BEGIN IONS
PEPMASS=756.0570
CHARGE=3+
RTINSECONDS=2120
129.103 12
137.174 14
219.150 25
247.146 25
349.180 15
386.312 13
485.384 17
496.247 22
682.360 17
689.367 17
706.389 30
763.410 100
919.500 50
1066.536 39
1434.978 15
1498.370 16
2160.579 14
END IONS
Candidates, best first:
  FVVGASAGVDPSIM(ox)GVGPIFSSR (90%)
Modifications: oxidation on M14
Chemical formula: C101H160N26O31S
Source protein: Acetyl-CoA acetyltransferase (CPZ25_015195, A0A4V1GMA6)
Location: 276-298
Species: Eubacterium maltosivorans
Fragment matches: 349.180 = y3, 496.247 = y4, 706.389 = y6, 763.410 = y7, 919.500 = y9, 1066.536 = y10, 682.360 = y13^2, 247.146 = b2, 689.367 = b8, 219.150 = a2

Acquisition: Organism of origin: Eubacterium maltosivorans. Sample details: material: cells; medium: basal medium with 2.5 g/L peptone and 2.5 g/L yeast extract; treatment: betaine; dose: 20 mM; time: late exponential phase. Digestion enzyme: trypsin. How were the spectra acquired? On Orbitrap Exploris 480, using HCD.